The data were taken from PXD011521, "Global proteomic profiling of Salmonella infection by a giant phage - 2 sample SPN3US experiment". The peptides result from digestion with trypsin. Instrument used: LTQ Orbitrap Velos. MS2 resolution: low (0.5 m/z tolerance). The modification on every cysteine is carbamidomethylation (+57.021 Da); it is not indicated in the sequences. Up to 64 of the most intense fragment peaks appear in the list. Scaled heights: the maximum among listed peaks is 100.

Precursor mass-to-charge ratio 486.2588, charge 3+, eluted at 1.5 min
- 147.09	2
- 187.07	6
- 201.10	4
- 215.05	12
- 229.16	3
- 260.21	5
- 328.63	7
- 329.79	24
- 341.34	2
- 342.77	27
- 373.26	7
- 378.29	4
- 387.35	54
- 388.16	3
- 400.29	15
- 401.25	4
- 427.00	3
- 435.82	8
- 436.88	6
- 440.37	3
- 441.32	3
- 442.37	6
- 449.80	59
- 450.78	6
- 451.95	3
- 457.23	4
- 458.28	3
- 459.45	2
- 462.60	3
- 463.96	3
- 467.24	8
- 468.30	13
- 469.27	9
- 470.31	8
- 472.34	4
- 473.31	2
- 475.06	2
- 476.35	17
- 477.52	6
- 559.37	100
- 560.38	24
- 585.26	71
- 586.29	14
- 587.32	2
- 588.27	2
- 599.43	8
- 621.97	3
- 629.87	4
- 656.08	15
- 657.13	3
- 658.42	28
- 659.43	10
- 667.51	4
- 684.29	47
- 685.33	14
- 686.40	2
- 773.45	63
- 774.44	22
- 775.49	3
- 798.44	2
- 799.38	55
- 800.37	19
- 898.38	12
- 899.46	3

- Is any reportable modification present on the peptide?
  None.

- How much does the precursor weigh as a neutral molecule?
  M = (m/z − 1.00728) × 3 = 1455.755 Da.

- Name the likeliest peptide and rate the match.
  NPMELVDVADLLK [almost certain, 99%]

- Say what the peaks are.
  y5 = 559.37; b5 = 585.26; y7 = 773.45; b8++ = 449.80; b7 = 799.38; y7++ = 387.35; b6 = 684.29; y6 = 658.42; b6++ = 342.77; y6++ = 329.79; y5 isotope = 560.38; y7 isotope = 774.44; b7 isotope = 800.37; b9-H2O++ = 476.35; b12++ = 656.08; b7++ = 400.29; b6 isotope = 685.33; b5 isotope = 586.29; b8 = 898.38; y6 isotope = 659.43; b11++ = 599.43; y3 = 373.26; y2 = 260.21; b8 isotope = 899.46; y1 = 147.09